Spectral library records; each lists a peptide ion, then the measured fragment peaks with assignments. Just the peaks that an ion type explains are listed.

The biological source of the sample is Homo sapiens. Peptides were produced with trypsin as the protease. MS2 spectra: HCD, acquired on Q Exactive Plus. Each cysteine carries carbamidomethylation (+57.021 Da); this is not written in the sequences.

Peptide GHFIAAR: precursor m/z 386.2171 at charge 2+
110.072	39	immonium H
112.087	3	immonium R-NH3
115.087	3	AA-CO internal
120.081	6	immonium F
143.082	5	AA internal
158.092	10	y1-NH3+
167.093	50	a2+
175.119	43	y1+
195.088	100	b2+
229.129	7	y2-NH3+
246.157	3	y2+
263.641	12	b5++
300.165	11	y3-NH3+
317.193	16	y3+
324.145	6	b3-H2O+
332.195	3	FIA internal
342.156	19	b3+
357.707	11	y6++
430.278	35	y4+
560.318	2	y5-NH3+
577.345	97	y5+
Probability correct: 0.99